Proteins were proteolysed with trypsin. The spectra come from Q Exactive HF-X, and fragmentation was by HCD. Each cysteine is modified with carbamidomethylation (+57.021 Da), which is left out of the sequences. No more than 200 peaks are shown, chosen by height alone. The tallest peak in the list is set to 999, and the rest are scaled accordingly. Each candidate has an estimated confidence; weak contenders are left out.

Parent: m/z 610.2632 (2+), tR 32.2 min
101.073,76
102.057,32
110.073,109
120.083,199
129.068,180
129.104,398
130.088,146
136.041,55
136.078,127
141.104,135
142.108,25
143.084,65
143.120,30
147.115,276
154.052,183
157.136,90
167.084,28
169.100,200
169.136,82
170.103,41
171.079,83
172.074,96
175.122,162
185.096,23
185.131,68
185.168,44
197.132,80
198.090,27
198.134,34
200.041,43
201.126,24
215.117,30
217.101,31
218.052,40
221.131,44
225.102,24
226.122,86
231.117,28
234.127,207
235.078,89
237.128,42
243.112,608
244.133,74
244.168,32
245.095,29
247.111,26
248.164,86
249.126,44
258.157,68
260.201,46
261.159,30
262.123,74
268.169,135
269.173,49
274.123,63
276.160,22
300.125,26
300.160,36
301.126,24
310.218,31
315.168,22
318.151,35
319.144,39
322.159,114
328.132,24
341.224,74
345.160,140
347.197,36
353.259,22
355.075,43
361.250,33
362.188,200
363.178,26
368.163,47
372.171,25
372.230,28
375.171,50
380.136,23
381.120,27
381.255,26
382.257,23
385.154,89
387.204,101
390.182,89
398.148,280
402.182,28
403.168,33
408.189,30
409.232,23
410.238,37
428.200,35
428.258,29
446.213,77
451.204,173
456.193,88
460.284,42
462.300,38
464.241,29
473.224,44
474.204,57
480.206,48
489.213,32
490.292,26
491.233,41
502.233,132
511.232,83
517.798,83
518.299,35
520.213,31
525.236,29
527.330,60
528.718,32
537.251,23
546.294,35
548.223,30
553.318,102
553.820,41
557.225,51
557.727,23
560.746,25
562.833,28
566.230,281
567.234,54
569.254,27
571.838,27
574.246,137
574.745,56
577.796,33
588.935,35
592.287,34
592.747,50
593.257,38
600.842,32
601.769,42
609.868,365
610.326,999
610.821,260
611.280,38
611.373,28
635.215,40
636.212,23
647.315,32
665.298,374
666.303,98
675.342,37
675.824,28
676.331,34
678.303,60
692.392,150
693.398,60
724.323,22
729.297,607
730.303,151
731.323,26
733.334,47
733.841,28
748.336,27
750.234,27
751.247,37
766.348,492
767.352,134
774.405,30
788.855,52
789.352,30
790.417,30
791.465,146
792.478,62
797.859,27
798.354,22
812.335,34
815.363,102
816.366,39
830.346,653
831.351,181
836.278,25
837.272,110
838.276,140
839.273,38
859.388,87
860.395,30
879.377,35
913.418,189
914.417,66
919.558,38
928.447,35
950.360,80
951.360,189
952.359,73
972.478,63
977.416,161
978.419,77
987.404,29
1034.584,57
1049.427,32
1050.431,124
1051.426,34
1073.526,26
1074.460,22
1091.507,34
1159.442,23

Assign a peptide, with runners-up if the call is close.
AGNFTYDEM[Oxidation]R
Est. probability: 99%

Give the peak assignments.
830.35 = y6 | 243.11 = b3 | 729.30 = y5 | 766.35 = y6-CH4SO | 665.30 = y5-CH4SO | 566.23 = y4 | 362.19 = a4 | 120.08 = imm F | 913.42 = y7-CH4SO | 831.35 = y6 13C | 129.07 = b2 | 451.20 = y3 | 175.12 = y1 | 977.42 = y7 | 730.30 = y5 13C | 767.35 = y6-CH4SO 13C | 502.23 = y4-CH4SO | 136.08 = imm Y | 322.16 = y2 | 387.20 = y3-CH4SO | 666.30 = y5-CH4SO 13C | 390.18 = b4 | 978.42 = y7 13C | 101.07 = a2 | 914.42 = y7-CH4SO 13C | 474.20 = b5-NH3 | 567.23 = y4 13C | 480.21 = y7-H2O 2+ | 473.22 = b5-H2O | 491.23 = b5 | 319.14 = internal-GNF | 812.34 = y6-H2O | 489.21 = y7 2+ | 102.06 = imm E | 215.12 = a3 | 548.22 = y4-H2O | 372.17 = b4-H2O | 225.10 = b3-H2O
Further peaks fit a co-eluting peptide: LADKVTETTLK, charge 2, m/z 609.86; its peaks: 147.12 = y1 | 185.13 = b2 | 260.20 = y2 | 300.16 = b3 | 361.25 = y3 | 428.26 = b4 | 462.30 = y4 | 527.33 = b5 | 692.39 = y6 | 791.47 = y7 | 919.56 = y8 | 1034.58 = y9